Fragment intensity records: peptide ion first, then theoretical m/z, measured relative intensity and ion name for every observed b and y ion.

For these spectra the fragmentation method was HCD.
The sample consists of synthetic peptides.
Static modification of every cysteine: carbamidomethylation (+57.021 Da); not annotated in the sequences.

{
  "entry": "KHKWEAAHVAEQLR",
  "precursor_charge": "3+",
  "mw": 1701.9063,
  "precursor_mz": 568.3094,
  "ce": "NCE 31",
  "peakList": [[616.341, 1.00, "y5"], [719.383, 0.92, "y12(2+)"], [715.410, 0.69, "y6"], [655.336, 0.47, "y11(2+)"], [494.759, 0.39, "b8(2+)"], [787.913, 0.39, "y13(2+)"], [426.738, 0.33, "y7(2+)"], [266.161, 0.31, "b2"], [562.296, 0.25, "y10(2+)"], [544.293, 0.22, "b9(2+)"], [852.469, 0.22, "y7"], [545.304, 0.20, "y4"], [497.775, 0.12, "y9(2+)"], [851.452, 0.12, "b7"], [175.119, 0.10, "y1"], [416.262, 0.10, "y3"], [923.506, 0.08, "y8"], [994.543, 0.08, "y9"], [1123.585, 0.08, "y10"], [1309.665, 0.08, "y11"], [462.257, 0.06, "y8(2+)"], [579.812, 0.06, "b10(2+)"], [426.230, 0.04, "b7(2+)"], [644.333, 0.04, "b11(2+)"], [708.363, 0.04, "b12(2+)"], [709.378, 0.04, "b5"], [288.203, 0.02, "y2"], [988.511, 0.02, "b8"]]
}

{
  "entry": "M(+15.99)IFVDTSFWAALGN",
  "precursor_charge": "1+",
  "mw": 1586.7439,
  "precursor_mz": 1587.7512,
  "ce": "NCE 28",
  "peakList": [[631.320, 1.00, "y6"], [723.338, 0.98, "b6"], [1143.518, 0.98, "b9"], [1214.555, 0.93, "b10"], [810.370, 0.92, "b7"], [261.127, 0.90, "b2"], [507.264, 0.86, "b4"], [408.195, 0.85, "b3"], [622.291, 0.78, "b5"], [778.388, 0.69, "y7"], [957.439, 0.69, "b8"], [445.241, 0.44, "y5"]]
}

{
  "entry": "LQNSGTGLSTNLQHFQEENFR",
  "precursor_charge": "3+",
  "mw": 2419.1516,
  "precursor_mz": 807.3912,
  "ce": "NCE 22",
  "peakList": [[1090.012, 1.00, "y19(2+)"], [242.150, 0.31, "b2"], [989.474, 0.23, "y17(2+)"], [1032.990, 0.23, "y18(2+)"], [910.440, 0.20, "y15(2+)"], [825.387, 0.14, "y13(2+)"], [960.964, 0.09, "y16(2+)"], [356.193, 0.06, "b3"], [881.929, 0.06, "y14(2+)"], [443.225, 0.03, "b4"], [781.871, 0.03, "y12(2+)"]]
}

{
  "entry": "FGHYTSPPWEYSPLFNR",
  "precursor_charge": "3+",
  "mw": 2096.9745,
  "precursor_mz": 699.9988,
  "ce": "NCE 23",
  "peakList": [[646.367, 1.00, "y5"], [601.767, 0.55, "b10(2+)"], [896.462, 0.55, "y7"], [733.399, 0.48, "y6"], [323.687, 0.38, "y5(2+)"], [683.299, 0.33, "b11(2+)"], [726.815, 0.31, "b12(2+)"], [703.349, 0.23, "y11(2+)"], [444.206, 0.22, "b8(2+)"], [537.246, 0.21, "b9(2+)"], [1025.505, 0.21, "y8"], [693.299, 0.19, "b6"], [1202.526, 0.16, "b10"], [367.203, 0.13, "y6(2+)"], [395.680, 0.12, "b7(2+)"], [1073.484, 0.12, "b9"], [436.230, 0.08, "y3"], [790.352, 0.08, "b7"], [448.735, 0.07, "y7(2+)"], [1211.584, 0.07, "y9"], [289.162, 0.05, "y2"], [654.822, 0.05, "y10(2+)"], [549.314, 0.04, "y4"], [606.267, 0.04, "b5"], [1365.590, 0.04, "b11"], [342.156, 0.03, "b3"], [505.219, 0.03, "b4"], [1452.622, 0.03, "b12"], [887.405, 0.01, "b8"], [1308.637, 0.01, "y10"]]
}